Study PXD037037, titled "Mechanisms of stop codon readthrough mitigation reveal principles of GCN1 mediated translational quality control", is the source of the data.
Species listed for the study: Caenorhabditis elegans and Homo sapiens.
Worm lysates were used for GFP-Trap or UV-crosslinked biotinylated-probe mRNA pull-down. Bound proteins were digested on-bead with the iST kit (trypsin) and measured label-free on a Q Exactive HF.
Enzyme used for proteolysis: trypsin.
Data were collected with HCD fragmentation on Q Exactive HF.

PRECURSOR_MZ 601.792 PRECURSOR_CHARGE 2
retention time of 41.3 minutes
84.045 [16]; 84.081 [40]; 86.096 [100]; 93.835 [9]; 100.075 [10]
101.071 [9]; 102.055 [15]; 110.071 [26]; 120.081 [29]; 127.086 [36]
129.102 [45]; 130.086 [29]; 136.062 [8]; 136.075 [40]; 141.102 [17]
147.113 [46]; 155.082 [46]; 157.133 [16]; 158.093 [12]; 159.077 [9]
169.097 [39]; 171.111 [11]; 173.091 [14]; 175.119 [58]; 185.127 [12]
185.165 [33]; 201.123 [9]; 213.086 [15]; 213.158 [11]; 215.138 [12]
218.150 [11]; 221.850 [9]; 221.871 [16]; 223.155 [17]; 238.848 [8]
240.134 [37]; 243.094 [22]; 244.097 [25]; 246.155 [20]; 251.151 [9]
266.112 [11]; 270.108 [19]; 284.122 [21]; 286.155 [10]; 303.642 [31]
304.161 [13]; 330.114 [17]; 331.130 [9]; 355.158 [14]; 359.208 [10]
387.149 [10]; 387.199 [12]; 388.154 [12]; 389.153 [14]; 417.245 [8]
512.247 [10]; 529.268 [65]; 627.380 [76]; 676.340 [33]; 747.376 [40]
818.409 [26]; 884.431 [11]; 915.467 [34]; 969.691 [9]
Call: ATDPAAFPGEAR
Confidence: secure
PTMs: none
Chemical formula: C52H79N15O18
Calculated monoisotopic mass: 1201.5728 Da
Protein's organism: Homo sapiens
Peak annotations: 84.045 -> E-H2O immonium | 102.055 -> E immonium | 120.081 -> F immonium | 155.082 -> b2-H2O | 158.093 -> y1-NH3 | 173.091 -> b2 | 175.119 -> y1 | 240.134 -> int. PAA | 246.155 -> y2 | 270.108 -> b3-H2O | 284.122 -> int. DPA | 355.158 -> int. DPAA | 387.199 -> int. PAAF | 512.247 -> y5-NH3 | 529.268 -> y5 | 676.340 -> y6 | 747.376 -> y7 | 818.409 -> y8 | 915.467 -> y9